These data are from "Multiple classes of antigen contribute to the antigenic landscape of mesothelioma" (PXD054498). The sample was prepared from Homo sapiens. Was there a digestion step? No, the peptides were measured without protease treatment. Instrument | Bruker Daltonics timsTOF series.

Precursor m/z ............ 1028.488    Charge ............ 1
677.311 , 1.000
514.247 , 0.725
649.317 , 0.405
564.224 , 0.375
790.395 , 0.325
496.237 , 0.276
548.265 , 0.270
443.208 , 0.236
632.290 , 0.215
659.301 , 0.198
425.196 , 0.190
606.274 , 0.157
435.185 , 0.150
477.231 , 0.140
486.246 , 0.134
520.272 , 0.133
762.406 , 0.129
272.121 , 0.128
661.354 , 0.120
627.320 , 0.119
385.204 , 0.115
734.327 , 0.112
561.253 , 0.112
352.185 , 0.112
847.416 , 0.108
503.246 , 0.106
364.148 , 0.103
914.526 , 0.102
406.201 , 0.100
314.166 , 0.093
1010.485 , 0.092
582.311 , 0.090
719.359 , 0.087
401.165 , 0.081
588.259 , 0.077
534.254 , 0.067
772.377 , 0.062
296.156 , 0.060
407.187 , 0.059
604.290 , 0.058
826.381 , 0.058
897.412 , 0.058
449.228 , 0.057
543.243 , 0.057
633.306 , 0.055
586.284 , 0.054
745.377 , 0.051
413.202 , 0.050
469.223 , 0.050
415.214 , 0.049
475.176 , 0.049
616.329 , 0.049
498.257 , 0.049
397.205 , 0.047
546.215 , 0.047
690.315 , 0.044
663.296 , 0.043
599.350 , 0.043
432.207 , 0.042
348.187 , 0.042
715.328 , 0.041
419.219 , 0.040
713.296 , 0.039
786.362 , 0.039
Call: EIAEAYLGY (confident)
Modifications: none
Calculated monoisotopic mass: 1027.4862 Da
Explained intensity: 59%
Cleavages seen: 7 of 8
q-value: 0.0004
From protein: Heat shock 70 kDa protein 1A (HSPA1A, P0DMV8)
Protein's organism: Homo sapiens
Order not fixed by the main ion series: E1-I2
Assignments: 677.311 is b6 | 514.247 is b5 | 649.317 is a6 | 790.395 is b7 | 496.237 is b5-H2O | 443.208 is b4 | 659.301 is b6-H2O | 425.196 is b4-H2O | 435.185 is int. AEAY | 477.231 is int. EAYL | 486.246 is a5 | 762.406 is a7 | 272.121 is int. AEA | 385.204 is int. IAEA | 352.185 is y3 | 847.416 is b8 | 364.148 is int. EAY | 314.166 is b3 | 1010.485 is p-H2O | 772.377 is b7-H2O | 586.284 is y5 | 415.214 is a4 | 348.187 is int. AYL | 715.328 is y6 | 786.362 is y7